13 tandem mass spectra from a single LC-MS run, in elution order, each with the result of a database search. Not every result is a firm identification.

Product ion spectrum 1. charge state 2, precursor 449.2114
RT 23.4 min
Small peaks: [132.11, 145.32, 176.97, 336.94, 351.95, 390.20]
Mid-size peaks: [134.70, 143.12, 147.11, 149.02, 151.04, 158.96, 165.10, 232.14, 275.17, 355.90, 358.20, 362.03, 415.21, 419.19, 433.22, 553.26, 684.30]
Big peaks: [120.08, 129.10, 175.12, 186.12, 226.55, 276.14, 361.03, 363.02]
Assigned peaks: none made
Candidate: no reliable match

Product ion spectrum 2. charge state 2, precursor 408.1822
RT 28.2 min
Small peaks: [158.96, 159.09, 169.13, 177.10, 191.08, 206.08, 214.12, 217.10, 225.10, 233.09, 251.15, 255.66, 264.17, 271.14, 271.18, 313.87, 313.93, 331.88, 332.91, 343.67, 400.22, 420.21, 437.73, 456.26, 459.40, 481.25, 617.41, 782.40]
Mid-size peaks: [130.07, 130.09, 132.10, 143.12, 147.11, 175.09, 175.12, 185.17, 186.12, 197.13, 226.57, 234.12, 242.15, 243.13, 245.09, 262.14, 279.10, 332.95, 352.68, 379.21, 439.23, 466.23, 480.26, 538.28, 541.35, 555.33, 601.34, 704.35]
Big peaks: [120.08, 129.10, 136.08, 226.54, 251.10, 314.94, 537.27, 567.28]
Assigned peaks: {"147.11": "y1 +K", "262.14": "y2 +D", "466.23": "y4 +GF", "537.27": "y5 +A", "279.10": "b2 +DY", "129.10": "y1-H2O", "130.09": "y1-NH3", "251.10": "a2", "120.08": "imm(F)", "136.08": "imm(Y)"}
Candidate: DYAGFDK
Estimated confidence: low
Not ruled out: n/a

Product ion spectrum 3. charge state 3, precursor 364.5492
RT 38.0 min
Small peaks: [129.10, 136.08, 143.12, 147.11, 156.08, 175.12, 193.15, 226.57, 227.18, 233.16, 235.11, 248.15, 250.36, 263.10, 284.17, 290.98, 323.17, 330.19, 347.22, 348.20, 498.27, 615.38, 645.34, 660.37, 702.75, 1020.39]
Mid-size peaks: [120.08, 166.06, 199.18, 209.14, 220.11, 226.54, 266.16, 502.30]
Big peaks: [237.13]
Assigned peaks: none made
Candidate: unidentified

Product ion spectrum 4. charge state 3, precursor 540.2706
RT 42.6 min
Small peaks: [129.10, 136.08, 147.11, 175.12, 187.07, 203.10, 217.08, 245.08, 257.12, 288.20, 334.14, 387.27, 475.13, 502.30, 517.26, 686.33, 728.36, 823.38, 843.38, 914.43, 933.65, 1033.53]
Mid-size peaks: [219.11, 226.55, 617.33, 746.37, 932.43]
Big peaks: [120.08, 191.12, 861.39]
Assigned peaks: {"175.12": "y1 +R", "686.33": "y6", "823.38": "y7 +H", "1033.53": "y9 +PI", "517.26": "y9²⁺", "203.10": "a2", "257.12": "int(AAN)", "120.08": "imm(F)", "136.08": "imm(Y)"}
Candidate: TEAANVPIHSFGYGR
Estimated confidence: medium
Not ruled out: n/a
Another precursor seems to contribute: FADEDDVLR (2+), giving b2 219.11, y2 288.20, b3 334.14, y3 387.27, y4 502.30, y5 617.33, y6 746.37, y7 861.39, y8 932.43

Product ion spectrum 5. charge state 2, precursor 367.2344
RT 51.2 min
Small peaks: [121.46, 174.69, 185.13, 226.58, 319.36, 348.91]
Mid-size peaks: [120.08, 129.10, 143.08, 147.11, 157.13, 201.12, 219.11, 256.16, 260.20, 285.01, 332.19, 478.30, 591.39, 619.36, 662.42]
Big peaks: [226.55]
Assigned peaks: {"147.11": "y1 +K", "260.20": "y2 +L", "478.30": "y4 +AF", "591.39": "y5 +L", "662.42": "y6 +A", "143.08": "b2 +AA", "256.16": "b3 +L", "129.10": "y1-H2O", "332.19": "int(LAF)", "120.08": "imm(F)"}
Candidate: AALAFLK
Estimated confidence: fairly high
Not ruled out: n/a
Matched intensity: 47%
Order not fixed by the main ion series: A4-F5

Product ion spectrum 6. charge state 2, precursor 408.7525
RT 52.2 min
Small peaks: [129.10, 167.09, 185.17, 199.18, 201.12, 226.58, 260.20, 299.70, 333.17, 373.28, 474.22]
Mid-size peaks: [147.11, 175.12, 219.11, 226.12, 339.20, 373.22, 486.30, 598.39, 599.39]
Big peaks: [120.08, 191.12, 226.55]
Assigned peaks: {"147.11": "y1 +K", "260.20": "y2 +L", "373.28": "y3 +I", "598.39": "y5 +PQ", "299.70": "y5²⁺", "219.11": "b2 +AF", "129.10": "y1-H2O", "191.12": "a2", "226.12": "int(PQ)", "339.20": "int(PQI)", "120.08": "imm(F)"}
Candidate: AFPQILK
Estimated confidence: medium
Not ruled out: n/a

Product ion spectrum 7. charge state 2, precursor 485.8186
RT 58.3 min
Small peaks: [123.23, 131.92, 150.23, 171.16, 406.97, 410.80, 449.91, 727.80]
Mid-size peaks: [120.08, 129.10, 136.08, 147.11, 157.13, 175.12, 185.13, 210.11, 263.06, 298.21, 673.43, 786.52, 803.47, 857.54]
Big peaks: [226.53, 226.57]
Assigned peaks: {"147.11": "y1 +K", "673.43": "y6", "786.52": "y7 +L", "857.54": "y8 +A", "185.13": "b2 +IA", "298.21": "b3 +L", "129.10": "y1-H2O", "157.13": "a2"}
Candidate: IALLQTALK
Estimated confidence: fairly high
Not ruled out: n/a
Matched intensity: 25%
Order not fixed by the main ion series: L4-L8

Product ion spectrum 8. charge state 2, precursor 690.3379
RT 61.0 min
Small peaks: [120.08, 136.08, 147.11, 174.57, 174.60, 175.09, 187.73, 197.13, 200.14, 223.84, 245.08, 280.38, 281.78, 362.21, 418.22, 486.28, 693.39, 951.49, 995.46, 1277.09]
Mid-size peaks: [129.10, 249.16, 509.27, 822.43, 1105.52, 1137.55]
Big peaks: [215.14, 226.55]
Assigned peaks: none made
Candidate: no peptide assigned

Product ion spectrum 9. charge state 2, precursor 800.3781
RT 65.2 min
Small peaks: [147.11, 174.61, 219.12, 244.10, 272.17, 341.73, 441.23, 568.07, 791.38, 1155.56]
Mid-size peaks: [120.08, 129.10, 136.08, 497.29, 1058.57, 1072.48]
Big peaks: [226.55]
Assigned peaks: none made
Candidate: not identified

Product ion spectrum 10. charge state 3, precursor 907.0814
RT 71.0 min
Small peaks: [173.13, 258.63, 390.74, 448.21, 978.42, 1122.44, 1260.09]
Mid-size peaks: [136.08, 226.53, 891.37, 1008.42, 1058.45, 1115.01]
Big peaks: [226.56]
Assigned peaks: {"448.21": "y4", "891.37": "y8", "1122.44": "y11 +GSS", "1008.42": "y19²⁺", "173.13": "a2", "136.08": "imm(Y)"}
Candidate: SIYQLVTDRFATSDGSSPAC(cam)DTGDR
Estimated confidence: low
Not ruled out: n/a

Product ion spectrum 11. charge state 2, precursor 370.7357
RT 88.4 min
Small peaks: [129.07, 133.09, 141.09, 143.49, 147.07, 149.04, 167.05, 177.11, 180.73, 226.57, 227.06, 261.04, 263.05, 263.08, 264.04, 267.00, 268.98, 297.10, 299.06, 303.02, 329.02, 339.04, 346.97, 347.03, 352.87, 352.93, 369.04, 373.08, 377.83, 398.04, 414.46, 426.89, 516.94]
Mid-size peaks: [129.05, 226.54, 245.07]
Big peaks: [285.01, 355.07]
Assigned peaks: none made
Candidate: not identified

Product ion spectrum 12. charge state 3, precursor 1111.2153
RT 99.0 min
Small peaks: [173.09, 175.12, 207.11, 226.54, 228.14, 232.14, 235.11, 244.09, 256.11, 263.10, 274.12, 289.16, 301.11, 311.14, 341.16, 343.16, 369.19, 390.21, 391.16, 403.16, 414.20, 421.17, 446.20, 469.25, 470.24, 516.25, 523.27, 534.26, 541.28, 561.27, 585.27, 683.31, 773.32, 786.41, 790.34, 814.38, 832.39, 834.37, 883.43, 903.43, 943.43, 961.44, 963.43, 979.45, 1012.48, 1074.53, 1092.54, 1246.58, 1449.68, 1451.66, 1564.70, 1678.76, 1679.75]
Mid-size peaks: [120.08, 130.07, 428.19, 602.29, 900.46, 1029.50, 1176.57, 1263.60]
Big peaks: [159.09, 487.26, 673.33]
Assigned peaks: none made
Candidate: not identified

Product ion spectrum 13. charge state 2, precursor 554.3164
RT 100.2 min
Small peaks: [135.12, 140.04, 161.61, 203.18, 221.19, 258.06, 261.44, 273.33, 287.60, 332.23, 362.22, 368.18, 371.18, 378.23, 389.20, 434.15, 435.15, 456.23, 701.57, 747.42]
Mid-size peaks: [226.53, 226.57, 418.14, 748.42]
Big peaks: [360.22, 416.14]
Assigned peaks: none made
Candidate: unidentified

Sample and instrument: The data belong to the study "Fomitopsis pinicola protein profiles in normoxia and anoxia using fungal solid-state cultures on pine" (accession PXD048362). Sampled organism(s): Fomitopsis pinicola. Peptides were produced with trypsin as the protease. Analysis was carried out on Orbitrap Exploris 480.